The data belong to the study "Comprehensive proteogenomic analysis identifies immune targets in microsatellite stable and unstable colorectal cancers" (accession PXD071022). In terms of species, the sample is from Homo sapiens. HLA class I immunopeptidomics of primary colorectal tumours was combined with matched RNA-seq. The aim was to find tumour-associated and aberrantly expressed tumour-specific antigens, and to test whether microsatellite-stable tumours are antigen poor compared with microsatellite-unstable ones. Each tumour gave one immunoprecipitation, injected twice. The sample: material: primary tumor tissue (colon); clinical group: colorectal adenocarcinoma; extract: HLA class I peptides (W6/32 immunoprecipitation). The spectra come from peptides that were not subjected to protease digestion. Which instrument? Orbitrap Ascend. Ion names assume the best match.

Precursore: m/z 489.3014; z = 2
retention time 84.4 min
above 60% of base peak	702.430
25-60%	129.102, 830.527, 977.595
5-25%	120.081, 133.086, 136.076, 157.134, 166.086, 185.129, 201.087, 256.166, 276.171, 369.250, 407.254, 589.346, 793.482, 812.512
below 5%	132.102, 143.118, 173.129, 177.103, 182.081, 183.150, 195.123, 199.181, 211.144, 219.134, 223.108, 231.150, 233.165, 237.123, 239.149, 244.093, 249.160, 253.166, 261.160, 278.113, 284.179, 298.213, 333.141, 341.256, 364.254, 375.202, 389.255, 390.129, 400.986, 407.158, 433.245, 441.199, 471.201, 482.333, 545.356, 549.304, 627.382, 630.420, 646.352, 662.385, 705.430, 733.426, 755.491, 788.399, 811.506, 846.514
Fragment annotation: {"166.086": "y1 +F", "223.108": "y2 +G", "433.245": "y4 +PL", "589.346": "y5 +R", "702.430": "y6 +I", "830.527": "y7 +K", "276.171": "b2 +FK", "389.255": "b3 +I", "545.356": "b4 +R", "755.491": "b6 +PL", "812.512": "b7 +G", "407.254": "y7-NH3^2+", "977.595": "precursor", "183.150": "internal-PL-CO", "211.144": "internal-PL", "120.081": "immonium F"}
Peptide matches:
1. FKIRPLGF - secure, 99%
Mods: none
Formula: C49H76N12O9
Theoretical neutral mass: 976.5858 Da
Bond coverage: 6 of 7
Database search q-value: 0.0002
From protein: Integrin beta-1 (ITGB1, P05556)
Protein's organism: Homo sapiens
Measured neutral mass: 976.588 Da
Order not shown by the fragments: P5-L6